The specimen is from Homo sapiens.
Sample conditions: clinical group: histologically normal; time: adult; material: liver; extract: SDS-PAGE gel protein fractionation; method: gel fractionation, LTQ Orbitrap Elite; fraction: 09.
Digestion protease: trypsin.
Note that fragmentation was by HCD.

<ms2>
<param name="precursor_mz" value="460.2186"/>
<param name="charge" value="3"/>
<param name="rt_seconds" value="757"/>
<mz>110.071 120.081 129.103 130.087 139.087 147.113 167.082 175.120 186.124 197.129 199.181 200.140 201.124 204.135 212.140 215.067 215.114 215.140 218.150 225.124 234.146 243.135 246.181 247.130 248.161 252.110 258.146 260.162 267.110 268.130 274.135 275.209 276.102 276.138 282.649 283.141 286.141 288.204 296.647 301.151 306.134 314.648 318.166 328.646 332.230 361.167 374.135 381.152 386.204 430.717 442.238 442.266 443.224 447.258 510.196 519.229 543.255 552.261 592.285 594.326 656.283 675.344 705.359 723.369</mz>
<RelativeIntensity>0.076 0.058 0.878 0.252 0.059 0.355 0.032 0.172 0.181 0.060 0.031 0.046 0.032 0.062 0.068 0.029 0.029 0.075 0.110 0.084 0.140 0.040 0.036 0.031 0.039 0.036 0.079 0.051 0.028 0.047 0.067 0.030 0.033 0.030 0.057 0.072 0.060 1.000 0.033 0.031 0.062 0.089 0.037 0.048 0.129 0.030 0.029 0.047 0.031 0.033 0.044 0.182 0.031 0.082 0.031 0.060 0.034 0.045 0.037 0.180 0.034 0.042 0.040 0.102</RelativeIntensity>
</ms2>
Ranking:
- M(ox)KENHEFDGKK 99%
PTMs: oxidation on M1 | Theoretical neutral mass: 1377.6347 Da | Mass error: -0.5 ppm | Matched intensity: 44% | Backbone bonds with an ion: 8 of 10 | Protein match: Long-chain fatty acid transport protein 2 (SLC27A2, O14975) | Taxon: Homo sapiens | Stretches of unproven order: M1-K2, E3-N4
Annotation: 147.113 y1; 275.209 y2; 332.230 y3; 447.258 y4; 594.326 y5; 723.369 y6; 430.717 y7 2+; 552.261 y9 2+; 276.138 b2; 519.229 b4; 656.283 b5; 328.646 b5 2+; 129.103 y1-H2O; 130.087 y1-NH3; 705.359 y6-H2O; 543.255 y9-H2O 2+; 212.140 b2-CH4SO; 592.285 b5-CH4SO; 301.151 internal DGK; 381.152 internal ENH; 510.196 internal ENHE; 110.071 immonium H; 120.081 immonium F